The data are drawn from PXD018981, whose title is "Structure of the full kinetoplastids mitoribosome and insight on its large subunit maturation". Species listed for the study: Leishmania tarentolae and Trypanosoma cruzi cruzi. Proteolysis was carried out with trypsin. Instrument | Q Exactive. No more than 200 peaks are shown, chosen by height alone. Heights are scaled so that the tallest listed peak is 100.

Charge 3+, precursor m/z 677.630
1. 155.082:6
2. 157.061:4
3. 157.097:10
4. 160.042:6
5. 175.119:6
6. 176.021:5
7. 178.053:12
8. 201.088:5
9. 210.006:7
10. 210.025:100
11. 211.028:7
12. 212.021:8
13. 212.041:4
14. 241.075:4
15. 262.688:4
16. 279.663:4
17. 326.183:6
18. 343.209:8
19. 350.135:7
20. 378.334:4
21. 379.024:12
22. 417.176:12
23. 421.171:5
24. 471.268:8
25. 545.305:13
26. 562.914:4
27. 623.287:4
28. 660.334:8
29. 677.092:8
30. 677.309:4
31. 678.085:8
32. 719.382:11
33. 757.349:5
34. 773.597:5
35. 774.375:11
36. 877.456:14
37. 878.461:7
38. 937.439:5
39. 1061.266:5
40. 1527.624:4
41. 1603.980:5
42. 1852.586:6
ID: SDFAEQPGFDYNDTTPAR, probability 90%
Bond coverage: 8 of 17
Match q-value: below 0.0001
Protein match: Dihydrolipoamide acetyltransferaselike protein (LtaPh_2105601, A0A640KEZ3)
Residues: 309-326
Protein's organism: Leishmania tarentolae
Observed mass: 2029.868 Da
Peak assignments: 545.305 -> y5, 417.176 -> internal PGFD, 774.375 -> y7, 343.209 -> y3, 660.334 -> y6, 350.135 -> b3, 175.119 -> y1, 326.183 -> y3-NH3, 937.439 -> y8, 421.171 -> b4, 757.349 -> y7-NH3